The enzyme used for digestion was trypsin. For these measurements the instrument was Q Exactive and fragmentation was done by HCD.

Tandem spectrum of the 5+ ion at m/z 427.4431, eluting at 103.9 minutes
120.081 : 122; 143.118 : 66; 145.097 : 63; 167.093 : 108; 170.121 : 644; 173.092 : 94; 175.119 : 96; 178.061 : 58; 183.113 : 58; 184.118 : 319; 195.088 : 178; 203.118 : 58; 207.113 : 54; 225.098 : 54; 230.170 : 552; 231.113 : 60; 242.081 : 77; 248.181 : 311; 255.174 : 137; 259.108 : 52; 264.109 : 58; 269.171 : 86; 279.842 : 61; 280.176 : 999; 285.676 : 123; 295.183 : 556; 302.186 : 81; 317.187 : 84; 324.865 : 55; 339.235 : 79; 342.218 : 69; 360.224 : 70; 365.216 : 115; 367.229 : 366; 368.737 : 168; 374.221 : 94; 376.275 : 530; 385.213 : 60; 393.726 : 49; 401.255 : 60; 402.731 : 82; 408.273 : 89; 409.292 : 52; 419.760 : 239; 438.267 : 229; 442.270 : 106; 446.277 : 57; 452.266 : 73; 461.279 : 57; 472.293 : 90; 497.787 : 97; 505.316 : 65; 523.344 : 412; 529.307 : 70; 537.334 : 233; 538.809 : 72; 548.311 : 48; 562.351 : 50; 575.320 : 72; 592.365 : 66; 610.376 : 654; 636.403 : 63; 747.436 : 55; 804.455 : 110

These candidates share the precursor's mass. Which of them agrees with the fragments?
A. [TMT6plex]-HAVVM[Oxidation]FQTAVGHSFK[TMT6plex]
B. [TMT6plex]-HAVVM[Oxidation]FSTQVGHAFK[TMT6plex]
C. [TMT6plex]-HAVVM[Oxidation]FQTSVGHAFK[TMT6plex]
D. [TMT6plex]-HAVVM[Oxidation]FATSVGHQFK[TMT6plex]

[TMT6plex]-HAVVM[Oxidation]FQTAVGHSFK[TMT6plex], labeled A. Number of matched b and y ions: 14 for A, 8 for B, 8 for C and 8 for D.

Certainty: 90%
Explained peaks:
120.081 F immonium
184.118 b1(2+)
230.170 tag ion
269.171 b3(2+)
339.235 a1
365.216 y4-18(2+)
367.229 b1
374.221 y4(2+)
376.275 y1
393.726 y5-18(2+)
402.731 y5(2+)
438.267 b2
452.266 y6(2+)
523.344 y2
529.307 y8-18(2+)
537.334 b3
592.365 y3-18
610.376 y3
636.403 b4
747.436 y4
804.455 y5